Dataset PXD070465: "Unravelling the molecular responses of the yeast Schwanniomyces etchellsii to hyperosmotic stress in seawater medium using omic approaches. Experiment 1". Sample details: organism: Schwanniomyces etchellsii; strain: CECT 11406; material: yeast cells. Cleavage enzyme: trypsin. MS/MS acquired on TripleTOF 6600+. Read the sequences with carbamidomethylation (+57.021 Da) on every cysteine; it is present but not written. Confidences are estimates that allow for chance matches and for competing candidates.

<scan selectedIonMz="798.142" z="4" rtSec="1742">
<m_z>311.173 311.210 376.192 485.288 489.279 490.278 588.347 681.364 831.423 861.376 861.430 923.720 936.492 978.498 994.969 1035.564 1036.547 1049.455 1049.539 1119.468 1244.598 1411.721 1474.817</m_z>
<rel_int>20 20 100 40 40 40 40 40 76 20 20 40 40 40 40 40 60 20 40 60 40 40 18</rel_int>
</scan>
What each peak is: y3 at 376.192, y4 at 489.279, y5 at 588.347, y7 at 831.423, b8 at 936.492, b9 at 1035.564, b12 at 1411.721
ID: LNDHFPLVVFQTGSGTQSNMNANEVISNR
Conf.: 90%
Elemental formula: C136H213N41O46S; Calculated monoisotopic mass: 3188.5309 Da; Matched intensity: 40%; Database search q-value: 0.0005; Order not shown by the fragments: L1-V8, F10-T12, G13-A22, N23-E24, S27-R29